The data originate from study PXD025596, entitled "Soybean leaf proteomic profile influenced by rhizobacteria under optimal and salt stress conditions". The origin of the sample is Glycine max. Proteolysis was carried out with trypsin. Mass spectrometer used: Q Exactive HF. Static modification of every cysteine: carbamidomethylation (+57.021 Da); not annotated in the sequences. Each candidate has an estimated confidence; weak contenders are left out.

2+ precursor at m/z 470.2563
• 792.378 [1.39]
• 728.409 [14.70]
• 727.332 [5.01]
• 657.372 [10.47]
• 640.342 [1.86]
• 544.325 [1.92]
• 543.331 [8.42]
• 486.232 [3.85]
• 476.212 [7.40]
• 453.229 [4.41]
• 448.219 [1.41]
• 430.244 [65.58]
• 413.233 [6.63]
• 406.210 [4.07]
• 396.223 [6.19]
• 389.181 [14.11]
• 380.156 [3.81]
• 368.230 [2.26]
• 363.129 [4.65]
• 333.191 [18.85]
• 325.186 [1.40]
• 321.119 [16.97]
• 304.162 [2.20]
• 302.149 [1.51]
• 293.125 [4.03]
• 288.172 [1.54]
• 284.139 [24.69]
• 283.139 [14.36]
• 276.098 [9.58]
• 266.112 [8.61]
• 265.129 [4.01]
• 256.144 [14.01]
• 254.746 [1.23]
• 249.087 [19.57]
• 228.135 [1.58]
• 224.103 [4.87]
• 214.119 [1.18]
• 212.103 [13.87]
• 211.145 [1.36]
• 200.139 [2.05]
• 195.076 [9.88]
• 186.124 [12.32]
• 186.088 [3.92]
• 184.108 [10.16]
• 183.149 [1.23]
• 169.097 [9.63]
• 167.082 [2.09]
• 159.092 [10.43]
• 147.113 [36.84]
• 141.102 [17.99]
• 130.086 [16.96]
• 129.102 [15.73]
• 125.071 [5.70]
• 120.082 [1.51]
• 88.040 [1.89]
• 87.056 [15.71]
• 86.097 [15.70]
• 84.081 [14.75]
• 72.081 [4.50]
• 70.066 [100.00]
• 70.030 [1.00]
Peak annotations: 70.066 immonium P, 430.244 y3, 147.113 y1, 284.139 internal-PW, 333.191 y2, 141.102 internal-PA-CO, 130.086 y1-NH3, 129.102 y1-H2O, 87.056 a1, 86.097 immonium L/I, 84.081 immonium K-NH3, 728.409 y6, 283.139 b3, 256.144 internal-PW-CO, 212.103 b2, 657.372 y5, 159.092 immonium W, 184.108 a2, 195.076 b2-NH3, 169.097 internal-PA, 266.112 b3-NH3, 543.331 y4, 413.233 y7 2+, 396.223 internal-PANL, 265.129 b3-H2O, 186.088 internal-AN, 380.156 b4-NH3, 200.139 internal-NL-CO, 640.342 y5-NH3, 228.135 internal-NL, 325.186 internal-NLP, 211.145 internal-LP, 183.149 internal-LP-CO
Best hit: NPANLPWK [0.99]
Modified residues: none
Chemical formula: C44H66N12O11
Calculated mass: 938.4974 Da
Precursor error: +0.7 ppm
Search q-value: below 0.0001
Observed mass: 938.498 Da
Order taken from the database: none